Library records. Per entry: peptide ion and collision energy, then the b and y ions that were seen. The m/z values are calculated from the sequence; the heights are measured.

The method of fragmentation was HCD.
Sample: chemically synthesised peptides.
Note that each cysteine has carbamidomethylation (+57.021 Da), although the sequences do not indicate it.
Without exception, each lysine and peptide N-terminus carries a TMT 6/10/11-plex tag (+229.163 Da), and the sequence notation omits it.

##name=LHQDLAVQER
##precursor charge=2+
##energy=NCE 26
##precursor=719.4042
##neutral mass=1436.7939
#mass/charge | rel. int. | ion
175.119 | 400 | y1
304.162 | 40 | y2
343.254 | 629 | b1
418.745 | 50 | b5++
432.220 | 80 | y3
454.264 | 160 | b6++
480.313 | 230 | b2
503.798 | 50 | b7++
531.289 | 50 | y4
548.281 | 300 | y9++
567.827 | 80 | b8++
602.326 | 70 | y5
608.372 | 140 | b3
632.348 | 100 | b9++
715.410 | 999 | y6
723.399 | 899 | b4
830.437 | 170 | y7
836.483 | 130 | b5
907.520 | 150 | b6
958.495 | 280 | y8
1006.588 | 210 | b7
1095.554 | 689 | y9
1134.647 | 100 | b8
1263.689 | 310 | b9
END

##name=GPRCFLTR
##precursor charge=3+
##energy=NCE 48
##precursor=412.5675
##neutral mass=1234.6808
#mass/charge | rel. int. | ion
175.119 | 909 | y1
270.676 | 400 | b3++
276.167 | 300 | y2
287.192 | 999 | b1
350.692 | 170 | b4++
384.244 | 20 | b2
389.251 | 230 | y3
424.226 | 50 | b5++
475.255 | 20 | y7++
536.319 | 140 | y4
540.346 | 40 | b3
696.350 | 110 | y5
END

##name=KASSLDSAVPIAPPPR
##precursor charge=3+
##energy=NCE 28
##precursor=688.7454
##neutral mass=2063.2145
#mass/charge | rel. int. | ion
374.229 | 184 | y7++
416.768 | 26 | b4++
466.277 | 158 | y4
473.310 | 53 | b5++
530.824 | 289 | b6++
537.314 | 105 | y5
574.340 | 158 | b7++
609.858 | 631 | b8++
650.398 | 53 | y6
659.393 | 999 | b9++
747.451 | 552 | y7
764.461 | 26 | b11++
799.980 | 53 | b12++
846.520 | 26 | y8
1004.589 | 53 | y10
1218.709 | 26 | b8
1317.778 | 53 | b9
END

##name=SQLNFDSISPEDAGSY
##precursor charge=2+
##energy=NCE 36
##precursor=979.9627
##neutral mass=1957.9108
#mass/charge | rel. int. | ion
182.081 | 300 | y1
269.113 | 200 | y2
317.202 | 140 | b1
326.135 | 50 | y3
397.172 | 20 | y4
445.261 | 470 | b2
512.199 | 60 | y5
558.345 | 410 | b3
672.388 | 579 | b4
738.294 | 220 | y7
819.456 | 300 | b5
825.326 | 50 | y8
934.483 | 999 | b6
1021.515 | 859 | b7
1134.599 | 360 | b8
1221.631 | 290 | b9
END

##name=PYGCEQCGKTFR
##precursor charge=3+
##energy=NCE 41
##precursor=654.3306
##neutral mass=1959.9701
#mass/charge | rel. int. | ion
175.119 | 999 | y1
322.187 | 50 | y2
419.261 | 30 | y5++
423.235 | 60 | y3
490.286 | 130 | b2
499.276 | 20 | y6++
547.308 | 130 | b3
563.305 | 50 | y7++
627.827 | 20 | y8++
707.338 | 90 | b4
707.842 | 20 | y9++
736.353 | 70 | y10++
769.878 | 40 | b9++
817.884 | 60 | y11++
836.381 | 120 | b5
837.514 | 50 | y5
893.936 | 70 | b11++
964.440 | 60 | b6
997.545 | 70 | y6
1125.604 | 30 | y7
1181.492 | 20 | b8
1254.646 | 40 | y8
1414.677 | 20 | y9
1471.698 | 60 | y10
1634.762 | 60 | y11
END

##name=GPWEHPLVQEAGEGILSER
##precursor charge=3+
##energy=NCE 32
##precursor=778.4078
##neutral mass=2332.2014
#mass/charge | rel. int. | ion
175.119 | 190 | y1
287.192 | 70 | b1
304.162 | 20 | y2
384.244 | 10 | b2
391.194 | 60 | y3
418.716 | 939 | b5++
467.243 | 230 | b6++
504.278 | 70 | y4
523.785 | 340 | b7++
570.324 | 170 | b3
573.319 | 200 | b8++
617.362 | 30 | y5
637.348 | 90 | b9++
674.383 | 230 | y6
699.366 | 999 | b4
701.869 | 70 | b10++
737.388 | 40 | b11++
749.399 | 40 | y14++
765.899 | 20 | b12++
803.426 | 50 | y7
830.420 | 10 | b13++
836.425 | 669 | b5
858.931 | 30 | b14++
860.447 | 310 | y8
915.473 | 20 | b15++
931.484 | 370 | y9
933.478 | 90 | b6
1046.562 | 30 | b7
1060.527 | 290 | y10
1145.630 | 30 | b8
1188.585 | 370 | y11
1287.654 | 320 | y12
1400.738 | 100 | y13
1402.732 | 50 | b10
1497.791 | 140 | y14
END

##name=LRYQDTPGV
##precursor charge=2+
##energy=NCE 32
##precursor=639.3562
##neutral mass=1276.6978
#mass/charge | rel. int. | ion
175.108 | 10 | y2
272.160 | 619 | y3
343.254 | 20 | b1
373.208 | 90 | y4
395.742 | 20 | b4++
453.256 | 999 | b5++
499.355 | 30 | b2
503.780 | 310 | b6++
552.306 | 60 | b7++
580.817 | 200 | b8++
662.419 | 10 | b3
790.477 | 20 | b4
905.504 | 210 | b5
935.458 | 20 | y8
1006.552 | 180 | b6
END

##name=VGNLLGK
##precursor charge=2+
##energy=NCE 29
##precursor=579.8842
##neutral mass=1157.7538
#mass/charge | rel. int. | ion
329.239 | 699 | b1
376.276 | 180 | y1
386.260 | 80 | b2
433.297 | 609 | y2
500.303 | 250 | b3
546.381 | 669 | y3
613.387 | 480 | b4
659.465 | 150 | y4
726.471 | 519 | b5
773.508 | 160 | y5
830.530 | 999 | y6
END